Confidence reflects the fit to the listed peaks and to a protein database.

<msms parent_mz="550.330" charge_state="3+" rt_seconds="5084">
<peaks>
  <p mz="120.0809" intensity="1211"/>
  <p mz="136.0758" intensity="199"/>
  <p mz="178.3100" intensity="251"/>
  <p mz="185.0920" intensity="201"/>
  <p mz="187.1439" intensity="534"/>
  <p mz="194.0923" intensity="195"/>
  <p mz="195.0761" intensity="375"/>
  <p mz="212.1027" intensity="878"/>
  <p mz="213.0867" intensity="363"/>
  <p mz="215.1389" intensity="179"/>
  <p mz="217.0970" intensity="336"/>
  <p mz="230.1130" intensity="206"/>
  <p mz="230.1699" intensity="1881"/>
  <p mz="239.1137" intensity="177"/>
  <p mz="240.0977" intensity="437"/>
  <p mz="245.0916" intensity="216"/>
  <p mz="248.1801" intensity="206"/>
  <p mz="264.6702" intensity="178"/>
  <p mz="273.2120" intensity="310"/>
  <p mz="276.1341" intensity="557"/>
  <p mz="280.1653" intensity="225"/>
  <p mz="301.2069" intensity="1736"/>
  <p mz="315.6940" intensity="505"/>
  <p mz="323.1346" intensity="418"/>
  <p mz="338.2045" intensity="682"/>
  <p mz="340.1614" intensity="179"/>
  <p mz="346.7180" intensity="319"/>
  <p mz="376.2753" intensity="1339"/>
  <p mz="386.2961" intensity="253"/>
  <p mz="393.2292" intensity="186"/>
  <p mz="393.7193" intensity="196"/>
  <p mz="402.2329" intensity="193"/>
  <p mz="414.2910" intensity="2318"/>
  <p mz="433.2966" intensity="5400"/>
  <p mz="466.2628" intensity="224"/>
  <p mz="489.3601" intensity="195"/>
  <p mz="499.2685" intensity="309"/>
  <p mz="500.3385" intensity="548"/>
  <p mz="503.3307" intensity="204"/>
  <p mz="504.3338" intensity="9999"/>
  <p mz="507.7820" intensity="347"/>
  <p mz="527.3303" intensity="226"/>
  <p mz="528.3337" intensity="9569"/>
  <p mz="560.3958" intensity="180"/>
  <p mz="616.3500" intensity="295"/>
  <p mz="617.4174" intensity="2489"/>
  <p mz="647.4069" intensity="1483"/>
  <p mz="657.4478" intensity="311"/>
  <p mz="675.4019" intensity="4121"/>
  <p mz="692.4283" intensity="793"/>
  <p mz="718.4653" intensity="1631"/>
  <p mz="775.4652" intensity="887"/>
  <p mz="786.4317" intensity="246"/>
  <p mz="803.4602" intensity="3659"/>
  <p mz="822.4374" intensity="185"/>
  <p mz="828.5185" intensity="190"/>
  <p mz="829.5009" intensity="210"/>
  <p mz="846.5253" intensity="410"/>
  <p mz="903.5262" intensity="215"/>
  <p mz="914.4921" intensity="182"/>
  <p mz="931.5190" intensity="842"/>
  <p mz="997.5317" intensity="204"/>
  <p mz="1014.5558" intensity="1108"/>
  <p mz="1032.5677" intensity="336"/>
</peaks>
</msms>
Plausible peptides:
1. [TMT6plex]-ALNFQQTIAGK[TMT6plex] (99%)
Matched intensity: 85% | Protein: Microsomal triglyceride transfer protein large subunit (Mttp, O08601) | Cleavage: one end was not made by the enzyme | Order taken from the database: none
What each peak is:
  504.3338 y3
  528.3337 b3
  433.2966 y2
  675.4019 b4
  803.4602 b5
  617.4174 y4
  414.2910 b2
  230.1699 cleaved tag
  301.2069 b1
  718.4653 y5
  647.4069 a4
  376.2753 y1
  120.0809 immonium F
  1014.5558 b7-H2O
  775.4652 a5
  212.1027 int(QT-H2O)
  931.5190 b6
  276.1341 int(FQ)
  500.3385 a3
  187.1439 int(TI-CO)
  846.5253 y6
  1032.5677 b7
  273.2120 a1
  386.2961 a2
  786.4317 b5-NH3
  903.5262 a6
  829.5009 y6-NH3
  230.1130 int(QT)
  828.5185 y6-H2O
  914.4921 b6-NH3
  215.1389 int(TI)

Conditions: The sample was prepared from Mus musculus. Recorded for this sample: material: jejunal tissue. Peptides were produced with trypsin as the protease. Peptides were fragmented with HCD and the spectra were recorded on Orbitrap Fusion Lumos.